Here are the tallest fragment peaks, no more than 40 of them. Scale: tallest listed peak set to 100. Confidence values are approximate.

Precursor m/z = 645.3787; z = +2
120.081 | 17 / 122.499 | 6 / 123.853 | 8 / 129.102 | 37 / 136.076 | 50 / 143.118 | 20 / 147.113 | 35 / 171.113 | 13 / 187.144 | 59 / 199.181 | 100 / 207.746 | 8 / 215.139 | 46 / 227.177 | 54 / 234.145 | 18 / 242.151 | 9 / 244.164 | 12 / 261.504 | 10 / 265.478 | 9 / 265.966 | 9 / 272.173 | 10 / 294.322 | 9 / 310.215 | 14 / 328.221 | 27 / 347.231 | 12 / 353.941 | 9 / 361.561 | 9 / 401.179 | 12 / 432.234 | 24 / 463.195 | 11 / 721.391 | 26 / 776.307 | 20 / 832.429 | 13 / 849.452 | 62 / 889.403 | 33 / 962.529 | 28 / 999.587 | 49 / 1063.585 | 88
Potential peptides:
#1 LLTLQNM(+15.99)LLSK | 99%
Molecular formula: C57H104N14O17S | Calculated mass: 1288.7425 Da | Share of listed intensity explained: 69% | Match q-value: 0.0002 | From protein: Protein AATF (LOC113506159, A0A7E5WWA5) | Stretches of unproven order: N6-L8
Fragment ions: 147.113 is y1, 234.145 is y2, 347.231 is y3, 721.391 is y6, 849.452 is y7, 962.529 is y8, 1063.585 is y9, 227.177 is b2, 328.221 is b3, 129.102 is y1-H2O, 832.429 is y7-NH3, 999.587 is y9-CH4SO, 310.215 is b3-H2O, 199.181 is a2, 187.144 is internal LT-CO, 215.139 is internal LT, 242.151 is internal LQ

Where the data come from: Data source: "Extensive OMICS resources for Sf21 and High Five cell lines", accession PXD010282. Species listed for the study: Spodoptera frugiperda and Trichoplusia ni. Protein digestion was performed with trypsin. Multiply charged fragments may be listed at their singly charged m/z, since the data were charge-deconvoluted.